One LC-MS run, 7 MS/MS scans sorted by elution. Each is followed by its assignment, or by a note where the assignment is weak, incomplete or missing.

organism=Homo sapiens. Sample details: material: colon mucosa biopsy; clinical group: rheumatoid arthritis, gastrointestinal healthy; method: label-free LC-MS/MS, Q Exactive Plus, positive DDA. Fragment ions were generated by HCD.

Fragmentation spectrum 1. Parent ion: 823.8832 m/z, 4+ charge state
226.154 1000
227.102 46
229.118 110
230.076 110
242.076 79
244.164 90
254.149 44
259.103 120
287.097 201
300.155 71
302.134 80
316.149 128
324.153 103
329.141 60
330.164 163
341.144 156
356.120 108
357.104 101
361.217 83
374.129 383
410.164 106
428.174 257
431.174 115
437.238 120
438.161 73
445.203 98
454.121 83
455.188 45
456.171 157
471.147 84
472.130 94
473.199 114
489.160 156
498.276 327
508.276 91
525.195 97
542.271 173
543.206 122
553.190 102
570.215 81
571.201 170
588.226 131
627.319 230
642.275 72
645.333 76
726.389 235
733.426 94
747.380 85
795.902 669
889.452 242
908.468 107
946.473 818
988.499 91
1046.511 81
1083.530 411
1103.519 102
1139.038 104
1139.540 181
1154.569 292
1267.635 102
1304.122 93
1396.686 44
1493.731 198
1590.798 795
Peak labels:
* 361.217 = y3 +SVR
* 498.276 = y4 +H
* 627.319 = y5 +E
* 726.389 = y6 +V
* 889.452 = y7 +Y
* 946.473 = y8 +G
* 1083.530 = y9 +H
* 542.271 = y9^2
* 1154.569 = y10 +A
* 1267.635 = y11 +I
* 1396.686 = y12 +E
* 1493.731 = y13 +P
* 747.380 = y13^2
* 1590.798 = y14 +P
* 795.902 = y14^2
* 374.129 = b4
* 489.160 = b5 +D
* 588.226 = b6 +V
* 242.076 = b3-H2O
* 356.120 = b4-H2O
* 357.104 = b4-NH3
* 471.147 = b5-H2O
* 472.130 = b5-NH3
* 570.215 = b6-H2O
* 571.201 = b6-NH3
* 227.102 = int PE
* 229.118 = int DI
* 230.076 = int ND
* 259.103 = int SGN
* 287.097 = int GND
* 300.155 = int DIA
* 316.149 = int DVT
* 324.153 = int PPE
* 330.164 = int TDI
* 431.174 = int DVTD
* 437.238 = int PPEI
* 508.276 = int PPEIA
* 645.333 = int PPEIAH
Proposed peptide: DSGNDVTDIADDGC(cam)PK(ac)PPEIAHGYVEHSVR
Confidence in the match: 90%
Other candidates: -
Explained intensity: 68%

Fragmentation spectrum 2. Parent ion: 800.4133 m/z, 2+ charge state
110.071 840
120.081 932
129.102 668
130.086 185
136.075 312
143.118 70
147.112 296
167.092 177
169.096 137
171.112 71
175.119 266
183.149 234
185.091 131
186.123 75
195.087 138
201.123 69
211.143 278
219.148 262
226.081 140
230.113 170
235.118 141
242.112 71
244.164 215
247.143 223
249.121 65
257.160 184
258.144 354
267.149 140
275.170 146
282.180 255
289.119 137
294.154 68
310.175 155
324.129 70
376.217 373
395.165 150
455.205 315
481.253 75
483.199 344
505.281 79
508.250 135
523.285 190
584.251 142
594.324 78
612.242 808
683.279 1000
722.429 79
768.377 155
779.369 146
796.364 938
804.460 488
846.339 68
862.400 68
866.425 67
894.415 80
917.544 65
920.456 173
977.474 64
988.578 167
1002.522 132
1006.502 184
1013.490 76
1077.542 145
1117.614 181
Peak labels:
* 147.112 = y1 +K
* 275.170 = y2 +Q
* 376.217 = y3 +T
* 523.285 = y4 +F
* 594.324 = y5 +A
* 804.460 = y7 +PL
* 917.544 = y8 +L
* 988.578 = y9 +A
* 1117.614 = y10 +E
* 289.119 = b2 +(ac)-M(ox)V
* 483.199 = b4 +GH
* 612.242 = b5 +E
* 683.279 = b6 +A
* 796.364 = b7 +L
* 1006.502 = b9 +PL
* 1077.542 = b10 +A
* 129.102 = y1-H2O
* 130.086 = y1-NH3
* 257.160 = y2-H2O
* 258.144 = y2-NH3
* 505.281 = y4-H2O
* 455.205 = a4
* 584.251 = a5
* 167.092 = int GH-CO
* 183.149 = int LP-CO
* 195.087 = int GH
* 211.143 = int LP
* 230.113 = int TQ
* 249.121 = int FT
* 282.180 = int ALP
* 294.154 = int VGH
* 324.129 = int GHE
* 395.165 = int GHEA
* 110.071 = Imm-H
* 120.081 = Imm-F
Proposed peptide: (ac)-M(ox)VGHEALPLAFTQK
Confidence in the match: 99%
Other candidates: -
Explained intensity: 74%

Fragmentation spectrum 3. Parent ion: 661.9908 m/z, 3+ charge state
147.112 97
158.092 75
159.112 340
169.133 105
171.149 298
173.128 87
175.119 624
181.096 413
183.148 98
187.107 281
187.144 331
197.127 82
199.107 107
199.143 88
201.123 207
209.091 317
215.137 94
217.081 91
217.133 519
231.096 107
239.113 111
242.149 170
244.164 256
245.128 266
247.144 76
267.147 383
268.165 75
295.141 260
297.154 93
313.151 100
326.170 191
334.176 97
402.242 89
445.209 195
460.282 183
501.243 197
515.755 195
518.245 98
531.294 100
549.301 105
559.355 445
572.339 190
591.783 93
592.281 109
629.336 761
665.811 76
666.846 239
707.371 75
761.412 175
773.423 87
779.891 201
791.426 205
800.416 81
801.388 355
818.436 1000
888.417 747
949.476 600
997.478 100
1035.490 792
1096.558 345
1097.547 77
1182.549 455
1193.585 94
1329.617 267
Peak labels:
* 175.119 = y1 +R
* 501.243 = y3 +YY
* 629.336 = y4 +K
* 801.388 = y6 +GD
* 888.417 = y7 +S
* 1035.490 = y8 +F
* 518.245 = y8^2
* 1182.549 = y9 +F
* 591.783 = y9^2
* 1329.617 = y10 +F
* 158.092 = y1-NH3
* 209.091 = b2-H2O
* 199.107 = a2
* 334.176 = int SVF
* 592.281 = y9^2 M+1
Proposed peptide: EPIQSVFFFSGDKYYR via the M+1 peak
Confidence in the match: 90%
Other candidates: -
Explained intensity: 34%

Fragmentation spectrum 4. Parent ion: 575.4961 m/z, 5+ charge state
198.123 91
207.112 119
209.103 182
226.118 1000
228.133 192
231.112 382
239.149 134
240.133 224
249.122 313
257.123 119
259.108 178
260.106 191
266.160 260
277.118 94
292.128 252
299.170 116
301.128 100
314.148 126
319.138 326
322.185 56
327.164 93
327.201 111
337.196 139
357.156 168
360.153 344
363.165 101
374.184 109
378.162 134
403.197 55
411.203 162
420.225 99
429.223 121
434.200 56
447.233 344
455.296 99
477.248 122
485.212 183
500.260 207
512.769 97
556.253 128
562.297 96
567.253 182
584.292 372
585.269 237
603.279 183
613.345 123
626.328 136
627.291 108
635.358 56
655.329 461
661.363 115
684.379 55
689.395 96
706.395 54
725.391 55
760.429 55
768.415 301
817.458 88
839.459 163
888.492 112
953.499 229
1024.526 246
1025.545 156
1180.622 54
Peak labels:
* 319.138 = y2 +YH
* 447.233 = y3 +K
* 584.292 = y4 +H
* 655.329 = y5 +A
* 768.415 = y6 +L
* 839.459 = y7 +A
* 420.225 = y7^2
* 953.499 = y8 +N
* 477.248 = y8^2
* 1024.526 = y9 +A
* 512.769 = y9^2
* 562.297 = y10^2 +V
* 1180.622 = y11 +G
* 626.328 = y12^2 +A
* 725.391 = y14^2 +VV
* 277.118 = b2 +EF
* 378.162 = b3 +T
* 603.279 = b5 +PQ
* 301.128 = y2-H2O
* 429.223 = y3-H2O
* 259.108 = b2-H2O
* 360.153 = b3-H2O
* 585.269 = b5-H2O
* 249.122 = a2
* 198.123 = int PQ-CO
* 209.103 = int AH
* 226.118 = int PQ
* 228.133 = int VAG
* 257.123 = int ANA
* 260.106 = int QM
* 266.160 = int HK
* 292.128 = int YQ
* 299.170 = int NAL
* 322.185 = int LAH
* 327.164 = int TPQ
* 327.201 = int VVAG
* 337.196 = int AHK
* 357.156 = int PQM
* 363.165 = int AYQ
* 434.200 = int QAAY
* 455.296 = int QKVV
* 485.212 = int PQMQ
* 500.260 = int AHKY
* 556.253 = int PQMQA
* 627.291 = int PQMQAA
Proposed peptide: EFTPQMQAAYQKVVAGVANALAHKYH via the M+1 peak
Confidence in the match: 90%
Other candidates: -
Explained intensity: 78%

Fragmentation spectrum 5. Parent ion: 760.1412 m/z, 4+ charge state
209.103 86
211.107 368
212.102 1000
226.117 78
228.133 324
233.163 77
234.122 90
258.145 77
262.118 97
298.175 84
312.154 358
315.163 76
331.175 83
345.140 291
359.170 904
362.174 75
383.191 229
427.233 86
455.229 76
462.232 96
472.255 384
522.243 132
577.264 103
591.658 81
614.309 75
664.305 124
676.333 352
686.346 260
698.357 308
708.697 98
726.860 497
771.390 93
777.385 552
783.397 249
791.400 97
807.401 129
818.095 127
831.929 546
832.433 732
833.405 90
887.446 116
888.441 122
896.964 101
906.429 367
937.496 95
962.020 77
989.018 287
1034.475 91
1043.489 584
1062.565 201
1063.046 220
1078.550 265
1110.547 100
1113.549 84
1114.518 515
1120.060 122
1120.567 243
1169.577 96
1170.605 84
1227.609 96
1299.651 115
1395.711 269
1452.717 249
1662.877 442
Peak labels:
* 345.140 = y4
* 664.305 = y6 +RY
* 777.385 = y7 +L
* 906.429 = y8 +E
* 1043.489 = y9 +H
* 522.243 = y9^2
* 1114.518 = y10 +A
* 1227.609 = y11 +L
* 614.309 = y11^2
* 1395.711 = y13 +PA
* 698.357 = y13^2
* 1452.717 = y14 +G
* 726.860 = y14^2
* 783.397 = y15^2 +L
* 1662.877 = y16 +P
* 831.929 = y16^2
* 989.018 = y19^2 +GKE
* 708.697 = y20^3 +F
* 1120.060 = y21^2 +D
* 1169.577 = y22^2 +V
* 1299.651 = y24^2 +FL
* 228.133 = b2 +LN
* 962.020 = b18^2
* 887.446 = y17-H2O^2
* 211.107 = b2-NH3
* 896.964 = b17-NH3^2
* 209.103 = int AH
* 212.102 = int NP
* 226.117 = int GPA
* 234.122 = int NF-CO
* 258.145 = int KE
* 262.118 = int NF
* 315.163 = int GKE
* 359.170 = int PNF
* 462.232 = int FGKE
* 472.255 = int PNFL
* 686.346 = int PNFLVD
* 832.433 = y16^2 M+1
* 1120.567 = y21^2 M+1
Proposed peptide: LNPNFLVDFGKEPLGPALAHELRYPGGD via the M+1 peak
Confidence in the match: 60%
Other candidates: LNPN(deam)FLVDFGKEPLGPALAHELRYPGGD (25%)
The extra dalton could be deamidation or an isotope peak.

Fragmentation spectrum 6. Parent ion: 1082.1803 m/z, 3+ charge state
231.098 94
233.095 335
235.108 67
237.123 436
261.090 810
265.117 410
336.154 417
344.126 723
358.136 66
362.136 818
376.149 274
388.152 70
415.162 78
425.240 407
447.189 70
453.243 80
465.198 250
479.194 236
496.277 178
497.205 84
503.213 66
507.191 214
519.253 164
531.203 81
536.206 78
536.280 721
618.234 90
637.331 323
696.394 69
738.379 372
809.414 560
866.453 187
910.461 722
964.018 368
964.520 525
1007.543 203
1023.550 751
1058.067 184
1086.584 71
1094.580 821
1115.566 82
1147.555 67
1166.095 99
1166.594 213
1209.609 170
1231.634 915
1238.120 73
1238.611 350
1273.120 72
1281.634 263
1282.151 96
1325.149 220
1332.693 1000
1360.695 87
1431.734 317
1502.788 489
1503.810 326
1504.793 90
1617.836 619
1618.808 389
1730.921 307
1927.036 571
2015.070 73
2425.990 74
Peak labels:
* 536.280 = y4
* 637.331 = y5 +T
* 738.379 = y6 +T
* 809.414 = y7 +A
* 910.461 = y8 +T
* 1023.550 = y9 +L
* 1094.580 = y10 +A
* 1231.634 = y11 +H
* 1332.693 = y12 +T
* 1431.734 = y13 +V
* 1502.788 = y14 +A
* 1617.836 = y15 +D
* 1730.921 = y16 +I
* 1927.036 = y18 +PV
* 964.018 = y18^2
* 1007.543 = y19^2 +S
* 1058.067 = y20^2 +T
* 1115.566 = y21^2 +D
* 1166.095 = y22^2 +T
* 1209.609 = y23^2 +S
* 1238.120 = y24^2 +G
* 1281.634 = y25^2 +S
* 1325.149 = y26^2 +S
* 519.253 = y4-NH3
* 1273.120 = y25-NH3^2
* 237.123 = int TY-CO
* 265.117 = int TY
* 425.240 = int PVID
* 496.277 = int PVIDA
* 964.520 = y18^2 M+1
* 1166.594 = y22^2 M+1
Proposed peptide: (ac)-ETYC(cam)SSGSTDTSPVIDAVTHALTATTPYTR
Confidence in the match: 90%
Other candidates: -
Explained intensity: 65%

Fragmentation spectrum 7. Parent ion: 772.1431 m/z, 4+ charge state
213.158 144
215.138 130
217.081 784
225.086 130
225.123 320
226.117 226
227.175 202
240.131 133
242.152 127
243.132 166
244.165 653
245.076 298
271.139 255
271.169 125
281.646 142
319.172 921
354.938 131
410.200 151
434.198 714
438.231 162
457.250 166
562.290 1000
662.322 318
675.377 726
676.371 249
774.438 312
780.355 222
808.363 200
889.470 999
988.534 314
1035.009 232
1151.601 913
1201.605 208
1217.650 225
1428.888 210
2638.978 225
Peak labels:
* 319.172 = y3 +SGR
* 434.198 = y4 +D
* 562.290 = y5 +K
* 281.646 = y5^2
* 675.377 = y6 +L
* 774.438 = y7 +V
* 889.470 = y8 +D
* 988.534 = y9 +V
* 1151.601 = y10 +Y
* 676.371 = y12^2 +TV
* 245.076 = b2 +DE
* 217.081 = a2
* 213.158 = int VL
* 226.117 = int PQ
* 410.200 = int PPQS
Proposed peptide: DEPPQSPWDRVKDLATVYVDVLKDSGR
Confidence in the match: 90%
Other candidates: -
Explained intensity: 63%